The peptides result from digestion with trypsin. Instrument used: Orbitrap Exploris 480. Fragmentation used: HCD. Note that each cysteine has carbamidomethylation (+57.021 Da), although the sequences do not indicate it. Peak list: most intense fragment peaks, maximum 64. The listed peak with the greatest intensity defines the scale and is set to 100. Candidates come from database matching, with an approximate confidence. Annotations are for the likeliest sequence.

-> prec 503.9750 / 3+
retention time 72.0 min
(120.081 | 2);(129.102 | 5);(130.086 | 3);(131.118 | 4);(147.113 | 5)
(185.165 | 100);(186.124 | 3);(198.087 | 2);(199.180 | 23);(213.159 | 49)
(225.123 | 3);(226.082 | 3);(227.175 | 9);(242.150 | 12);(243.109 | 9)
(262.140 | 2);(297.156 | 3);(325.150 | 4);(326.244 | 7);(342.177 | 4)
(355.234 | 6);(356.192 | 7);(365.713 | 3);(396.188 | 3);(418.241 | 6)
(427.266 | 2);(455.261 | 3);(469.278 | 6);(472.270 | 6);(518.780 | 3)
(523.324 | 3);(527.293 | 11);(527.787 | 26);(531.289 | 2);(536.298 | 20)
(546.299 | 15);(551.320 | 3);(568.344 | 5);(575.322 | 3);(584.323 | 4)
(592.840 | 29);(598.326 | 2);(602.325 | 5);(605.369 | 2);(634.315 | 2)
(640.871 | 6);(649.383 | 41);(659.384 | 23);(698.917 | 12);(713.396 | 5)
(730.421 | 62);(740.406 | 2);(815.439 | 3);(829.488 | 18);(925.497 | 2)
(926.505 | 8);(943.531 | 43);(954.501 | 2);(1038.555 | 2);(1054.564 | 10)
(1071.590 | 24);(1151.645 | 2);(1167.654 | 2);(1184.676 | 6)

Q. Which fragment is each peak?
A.
* 147.11 = y1 +K
* 262.14 = y2 +D
* 418.24 = y3 +R
* 546.30 = y4 +Q
* 659.38 = y5 +L
* 730.42 = y6 +A
* 365.71 = y6^2
* 829.49 = y7 +V
* 943.53 = y8 +N
* 472.27 = y8^2
* 1071.59 = y9 +Q
* 536.30 = y9^2
* 1184.68 = y10 +L
* 592.84 = y10^2
* 649.38 = y11^2 +L
* 698.92 = y12^2 +V
* 213.16 = b2 +IV
* 326.24 = b3 +L
* 129.10 = y1-H2O
* 130.09 = y1-NH3
* 713.40 = y6-NH3
* 926.51 = y8-NH3
* 1054.56 = y9-NH3
* 527.29 = y9-H2O^2
* 527.79 = y9-NH3^2
* 1167.65 = y10-NH3
* 584.32 = y10-NH3^2
* 640.87 = y11-NH3^2
* 185.17 = a2
* 199.18 = LL-CO internal
* 227.18 = LL internal
* 242.15 = LQ internal
* 243.11 = QN internal
* 342.18 = QNV internal
* 355.23 = LLQ internal
* 356.19 = LQN internal
* 455.26 = LQNV internal
* 469.28 = LLQN internal

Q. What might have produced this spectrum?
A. IVLLQNVALQRDK [0.99]

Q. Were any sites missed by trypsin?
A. Uncut after R11; total 1.